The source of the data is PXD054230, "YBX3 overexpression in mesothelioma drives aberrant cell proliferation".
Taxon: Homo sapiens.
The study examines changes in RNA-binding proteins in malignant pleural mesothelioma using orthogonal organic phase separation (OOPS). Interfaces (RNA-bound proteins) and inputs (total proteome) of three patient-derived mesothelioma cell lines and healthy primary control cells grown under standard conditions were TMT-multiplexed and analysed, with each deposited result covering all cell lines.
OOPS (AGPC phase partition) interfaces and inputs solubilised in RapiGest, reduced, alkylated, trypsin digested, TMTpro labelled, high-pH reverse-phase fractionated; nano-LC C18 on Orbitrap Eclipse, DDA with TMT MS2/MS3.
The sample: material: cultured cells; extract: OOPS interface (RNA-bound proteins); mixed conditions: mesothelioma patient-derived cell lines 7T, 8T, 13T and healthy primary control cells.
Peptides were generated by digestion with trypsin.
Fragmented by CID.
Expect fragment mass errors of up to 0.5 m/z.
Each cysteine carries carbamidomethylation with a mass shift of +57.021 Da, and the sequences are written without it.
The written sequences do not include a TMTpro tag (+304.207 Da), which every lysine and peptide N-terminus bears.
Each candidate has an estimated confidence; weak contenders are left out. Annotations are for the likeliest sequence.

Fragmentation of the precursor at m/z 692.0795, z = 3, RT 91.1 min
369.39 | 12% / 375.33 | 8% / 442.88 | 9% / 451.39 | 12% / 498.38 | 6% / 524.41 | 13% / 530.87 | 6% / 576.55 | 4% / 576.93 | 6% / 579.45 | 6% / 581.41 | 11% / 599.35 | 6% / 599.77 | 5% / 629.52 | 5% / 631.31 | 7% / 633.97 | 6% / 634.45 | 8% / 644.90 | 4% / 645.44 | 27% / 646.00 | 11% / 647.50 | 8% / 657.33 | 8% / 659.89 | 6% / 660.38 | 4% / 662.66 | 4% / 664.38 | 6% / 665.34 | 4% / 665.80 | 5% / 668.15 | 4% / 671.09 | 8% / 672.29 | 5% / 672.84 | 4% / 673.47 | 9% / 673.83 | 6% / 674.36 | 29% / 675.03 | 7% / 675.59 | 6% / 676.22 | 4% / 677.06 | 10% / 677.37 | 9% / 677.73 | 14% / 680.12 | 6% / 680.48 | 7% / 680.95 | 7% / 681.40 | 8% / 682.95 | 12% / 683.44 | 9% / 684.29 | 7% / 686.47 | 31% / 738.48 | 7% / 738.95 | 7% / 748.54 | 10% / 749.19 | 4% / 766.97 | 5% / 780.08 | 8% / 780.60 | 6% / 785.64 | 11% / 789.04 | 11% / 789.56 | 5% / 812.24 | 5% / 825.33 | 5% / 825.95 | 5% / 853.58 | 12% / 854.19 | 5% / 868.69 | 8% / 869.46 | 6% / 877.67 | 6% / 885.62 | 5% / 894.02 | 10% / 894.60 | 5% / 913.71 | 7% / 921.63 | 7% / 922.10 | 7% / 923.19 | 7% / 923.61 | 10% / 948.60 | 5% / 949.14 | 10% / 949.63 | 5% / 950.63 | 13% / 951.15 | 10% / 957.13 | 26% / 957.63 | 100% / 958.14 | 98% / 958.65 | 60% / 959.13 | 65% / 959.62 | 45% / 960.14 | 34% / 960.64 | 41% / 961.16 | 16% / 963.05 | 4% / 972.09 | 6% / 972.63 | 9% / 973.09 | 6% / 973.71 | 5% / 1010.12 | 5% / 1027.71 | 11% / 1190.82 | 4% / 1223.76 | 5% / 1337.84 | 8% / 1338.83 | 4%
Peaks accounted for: 369.39 b1++, 442.88 b2++, 498.38 y4, 524.41 b3++, 581.41 b4++ or y5-H2O, 599.35 y5, 645.44 b5++, 785.64 y7, 789.04 b8++, 894.02 b10++, 913.71 y8, 950.63 b11++, 1027.71 y9, 1190.82 y10, 1337.84 y11, 1338.83 y11 isotope
Proposed peptides:
  KFYNQVSTPLLR	high
Modifications: only the fixed ones; Formula: C84[13C]14H158N20[15N]4O24; Monoisotopic mass: 2073.2232 Da; Explained intensity: 14%; Backbone bonds with an ion: 9 of 11; From protein: Inter-alpha-trypsin inhibitor heavy chain H2 (ITIH2, P19823); Protein's organism: Homo sapiens; Measured neutral mass: 2073.217 Da; Order not fixed by the main ion series: V6-S7, P9-L10